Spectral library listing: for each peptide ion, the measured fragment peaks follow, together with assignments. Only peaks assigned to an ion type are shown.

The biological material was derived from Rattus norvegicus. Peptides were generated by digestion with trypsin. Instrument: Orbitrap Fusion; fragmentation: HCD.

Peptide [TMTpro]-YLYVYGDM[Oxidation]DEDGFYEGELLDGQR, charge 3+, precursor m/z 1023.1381
<peaks>
120.081 <89> = immonium F
136.076 <479> = immonium Y
158.093 <54> = y1-NH3
175.119 <264> = y1
186.088 <93> = int(GQ)
221.092 <33> = int(YG)
305.215 <86> = intact tag
343.172 <49> = y3-NH3
360.199 <999> = y3
440.283 <137> = a1
458.200 <39> = y4-NH3
468.278 <520> = b1
475.226 <81> = y4
553.368 <42> = a2
581.362 <569> = b2
588.311 <58> = y5
701.394 <140> = y6
716.431 <216> = a3
744.426 <800> = b3
815.498 <78> = a4
830.441 <29> = y7
843.494 <523> = b4
887.458 <219> = y8
978.562 <47> = a5
998.490 <37> = y9-H2O
1006.554 <135> = b5
1016.500 <115> = y9
1178.605 <46> = b7
1179.557 <105> = y10
1180.569 <122> = y10 M+1
1326.628 <40> = y11
1383.654 <59> = y12
1498.681 <64> = y13
</peaks>
Certainty: very strong, 99%

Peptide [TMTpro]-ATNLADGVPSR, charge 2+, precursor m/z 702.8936
<peaks>
157.097 <30> = int(GV)
158.093 <40> = y1-NH3
175.119 <136> = y1
185.092 <36> = int(PS)
216.098 <10> = int(TN)
228.134 <10> = int(NL)
245.124 <35> = y2-NH3
299.171 <42> = int(NLA)
300.156 <14> = int(LAD)
305.214 <55> = intact tag
341.193 <11> = y3-H2O
342.177 <188> = y3-NH3
348.257 <74> = a1
359.204 <131> = y3
376.252 <97> = b1
458.273 <11> = y4
477.300 <19> = b2
497.283 <37> = y5-H2O
498.267 <13> = y5-NH3
515.294 <999> = y5
591.343 <94> = b3
630.320 <18> = y6
775.463 <29> = b5
890.491 <61> = b6
911.458 <12> = y9-NH3
928.484 <18> = y9
947.512 <51> = b7
1018.587 <12> = a8
1029.532 <27> = y10
1046.579 <20> = b8
</peaks>
Certainty: very strong, 99%

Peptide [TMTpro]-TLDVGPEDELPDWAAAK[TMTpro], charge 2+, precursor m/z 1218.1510
<peaks>
159.092 <63> = immonium W
213.088 <43> = int(PD)
227.103 <38> = int(PE)
305.214 <178> = intact tag
342.130 <43> = int(PED)
378.268 <47> = a1
399.152 <43> = int(GPED)
406.263 <235> = b1
451.320 <465> = y1
501.336 <45> = b2-H2O
519.346 <187> = b2
522.358 <279> = y2
593.395 <273> = y3
634.374 <999> = b3
664.431 <184> = y4
733.443 <290> = b4
790.462 <154> = b5
850.512 <168> = y5
1062.591 <236> = y7
1131.586 <162> = b8
1260.629 <80> = b9
1373.709 <54> = b10
</peaks>
Certainty: very strong, 99%

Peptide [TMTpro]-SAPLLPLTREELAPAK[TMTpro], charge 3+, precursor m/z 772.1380
<peaks>
169.097 <108> = int(AP)
183.149 <218> = int(PL-CO)
211.145 <132> = int(PL)
305.215 <548> = intact tag
310.209 <97> = y3^2+
364.251 <130> = a1
392.247 <753> = b1
435.288 <151> = a2
451.320 <999> = y1
463.284 <787> = b2
522.357 <159> = y2
619.410 <746> = y3
645.425 <149> = a4
673.421 <482> = b4
690.446 <196> = y4
756.443 <154> = b11^2+
786.505 <592> = b5
848.503 <104> = b13^2+
926.565 <152> = y14^2+
962.081 <109> = y15^2+
1511.873 <107> = b11
1528.904 <306> = y11
1696.001 <332> = b13
</peaks>
Certainty: very strong, 99%

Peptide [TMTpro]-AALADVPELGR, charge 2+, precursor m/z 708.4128
<peaks>
158.092 <50> = y1-NH3
175.119 <142> = y1
197.128 <18> = int(VP)
199.108 <31> = int(PE-CO)
215.114 <32> = y2-NH3
227.102 <116> = int(PE)
232.140 <55> = y2
305.214 <97> = intact tag
326.170 <28> = int(VPE)
328.197 <37> = y3-NH3
340.186 <59> = int(PEL)
345.224 <254> = y3
348.256 <68> = a1
376.251 <187> = b1
397.208 <21> = int(PELG)
447.288 <166> = b2
474.267 <18> = y4
532.377 <19> = a3
554.293 <57> = y5-NH3
560.372 <76> = b3
571.319 <175> = y5
631.409 <53> = b4
652.377 <32> = y6-H2O
653.360 <27> = y6-NH3
670.388 <999> = y6
746.436 <308> = b5
768.388 <17> = y7-NH3
785.416 <27> = y7
845.505 <65> = b6
856.451 <29> = y8
969.535 <25> = y9
1040.575 <43> = y10
</peaks>
Certainty: very strong, 99%